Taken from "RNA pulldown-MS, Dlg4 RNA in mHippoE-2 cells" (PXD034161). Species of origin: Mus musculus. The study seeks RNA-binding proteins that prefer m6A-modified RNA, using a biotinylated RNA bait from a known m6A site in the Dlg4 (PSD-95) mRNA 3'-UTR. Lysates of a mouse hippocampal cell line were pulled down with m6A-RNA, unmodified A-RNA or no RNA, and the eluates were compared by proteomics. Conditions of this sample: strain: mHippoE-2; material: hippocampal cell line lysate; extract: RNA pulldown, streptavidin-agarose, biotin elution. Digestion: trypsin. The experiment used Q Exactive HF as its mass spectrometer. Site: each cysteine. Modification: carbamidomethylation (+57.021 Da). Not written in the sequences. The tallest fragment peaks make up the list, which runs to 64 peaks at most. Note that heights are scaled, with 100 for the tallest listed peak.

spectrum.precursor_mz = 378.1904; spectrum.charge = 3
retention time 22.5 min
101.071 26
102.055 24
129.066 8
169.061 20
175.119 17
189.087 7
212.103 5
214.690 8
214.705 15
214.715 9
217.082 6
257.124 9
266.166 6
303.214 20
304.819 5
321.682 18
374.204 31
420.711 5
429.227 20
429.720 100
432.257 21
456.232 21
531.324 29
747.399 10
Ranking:
1) EGAQSEVEKR, 99%
PTMs: none
Bond coverage: 5 of 9
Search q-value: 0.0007
Protein's organism: Mus musculus
Observed mass: 1131.549 Da
Stretches of unproven order: E1-Q4, S5-E6
Peak annotations:
101.071 26 imm(Q)
102.055 24 a1
129.066 8 internal GA
169.061 20 b2-H2O
175.119 17 y1
189.087 7 internal SE-CO
212.103 5 ?
214.690 8 ?
214.705 15 ?
214.715 9 ?
217.082 6 internal SE
257.124 9 internal GAQ
266.166 6 y4 2+
303.214 20 y2
304.819 5 ?
321.682 18 y5-H2O 2+
374.204 31 y6 2+
420.711 5 ?
429.227 20 y7-H2O 2+
429.720 100 y7-NH3 2+
432.257 21 y3
456.232 21 ?
531.324 29 y4
747.399 10 y6